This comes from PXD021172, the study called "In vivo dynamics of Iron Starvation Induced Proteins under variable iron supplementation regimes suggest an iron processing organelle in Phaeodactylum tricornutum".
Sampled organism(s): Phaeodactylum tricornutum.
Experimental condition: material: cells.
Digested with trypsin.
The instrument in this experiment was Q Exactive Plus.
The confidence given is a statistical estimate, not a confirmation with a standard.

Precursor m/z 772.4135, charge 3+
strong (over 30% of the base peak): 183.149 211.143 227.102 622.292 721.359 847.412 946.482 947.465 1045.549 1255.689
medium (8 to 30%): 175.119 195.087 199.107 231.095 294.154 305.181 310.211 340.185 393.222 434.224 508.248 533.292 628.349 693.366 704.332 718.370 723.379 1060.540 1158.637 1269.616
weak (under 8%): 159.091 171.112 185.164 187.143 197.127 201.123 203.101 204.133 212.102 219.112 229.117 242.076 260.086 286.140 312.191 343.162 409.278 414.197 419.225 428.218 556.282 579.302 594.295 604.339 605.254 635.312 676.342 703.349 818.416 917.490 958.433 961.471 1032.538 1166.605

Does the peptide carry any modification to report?
No, there is none to report.

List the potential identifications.
GHVVDNVPEIPLVVENAVESAK
Assignment confidence: near certain

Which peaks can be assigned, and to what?
internal AV 171.11, internal IP-CO 183.15, b2 195.09, internal VP 197.13, internal PE-CO 199.11, y2-NH3 201.12, internal IP 211.14, internal PE 227.10, internal VE 229.12, b3 294.15, y3 305.18, internal PLV 310.21, internal PEI 340.19, internal VEN 343.16, b4 393.22, internal PLVV 409.28, internal VENA 414.20, y4 434.22, b5 508.25, y5 533.29, b11++ 579.30, a6 594.30, b6 622.29, y12++ 628.35, a7 693.37, b7-H2O 703.35, b7-NH3 704.33, y7 718.37, b7 721.36, b8 818.42, y8 847.41, y9 946.48, b9 947.47, a10 1032.54, y10 1045.55, b10 1060.54, y11 1158.64, y12 1255.69